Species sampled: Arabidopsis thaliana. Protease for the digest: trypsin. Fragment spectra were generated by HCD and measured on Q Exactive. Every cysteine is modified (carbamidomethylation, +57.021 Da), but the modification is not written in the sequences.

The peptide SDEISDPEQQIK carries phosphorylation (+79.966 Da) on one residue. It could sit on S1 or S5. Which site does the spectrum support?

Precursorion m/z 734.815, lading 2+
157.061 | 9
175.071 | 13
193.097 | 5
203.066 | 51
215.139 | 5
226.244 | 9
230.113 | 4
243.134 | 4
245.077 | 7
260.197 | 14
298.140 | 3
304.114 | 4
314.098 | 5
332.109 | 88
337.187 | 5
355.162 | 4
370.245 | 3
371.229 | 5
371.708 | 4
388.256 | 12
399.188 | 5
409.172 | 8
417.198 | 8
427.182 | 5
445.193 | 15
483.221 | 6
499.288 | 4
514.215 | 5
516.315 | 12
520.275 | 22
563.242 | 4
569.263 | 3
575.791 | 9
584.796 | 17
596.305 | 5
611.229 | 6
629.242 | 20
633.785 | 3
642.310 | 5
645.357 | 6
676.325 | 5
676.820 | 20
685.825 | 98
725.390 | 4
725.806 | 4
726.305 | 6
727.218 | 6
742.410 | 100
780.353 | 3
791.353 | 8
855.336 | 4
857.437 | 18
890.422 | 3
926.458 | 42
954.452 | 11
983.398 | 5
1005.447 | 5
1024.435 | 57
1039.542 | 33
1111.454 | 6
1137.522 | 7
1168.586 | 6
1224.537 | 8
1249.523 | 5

Position of the modification: S5. Written out: SDEIS(+79.97)DPEQQIK. The site that agrees with b2 at 203.066, b3 at 332.109 and y8 at 1024.435 is S5 and not S1.

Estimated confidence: 99%
Identified fragments:
m/z 742.410: y6
m/z 685.825: parent-H3PO4++
m/z 332.109: b3
m/z 1024.435: y8
m/z 203.066: b2
m/z 926.458: y8-H3PO4
m/z 1039.542: y9-H3PO4
m/z 520.275: y9-H3PO4++
m/z 629.242: b6-H3PO4
m/z 857.437: y7
m/z 584.796: y10-H3PO4++
m/z 445.193: b4
m/z 260.197: y2
m/z 175.071: a2
m/z 516.315: y4
m/z 388.256: y3
m/z 417.198: a4
m/z 1224.537: b11-H3PO4
m/z 245.077: int. DE
m/z 1137.522: y9
m/z 727.218: b6
m/z 1111.454: b10-H3PO4
m/z 645.357: y5
m/z 1168.586: y10-H3PO4
m/z 726.305: parent-NH3++
m/z 483.221: int. PEQQ
m/z 215.139: int. EI-CO
m/z 314.098: b3-H2O
m/z 427.182: b4-H2O
m/z 514.215: b5-H3PO4
m/z 371.229: y3-NH3
m/z 983.398: b9-H3PO4
m/z 642.310: y11-H3PO4++
m/z 596.305: int. PEQQI
m/z 304.114: a3
m/z 855.336: b8-H3PO4
m/z 355.162: int. PEQ
m/z 371.708: y6++
m/z 243.134: int. EI
m/z 499.288: y4-NH3
m/z 725.806: parent-H2O++
m/z 725.390: y6-NH3
m/z 633.785: y10++
m/z 569.263: y9++
m/z 370.245: y3-H2O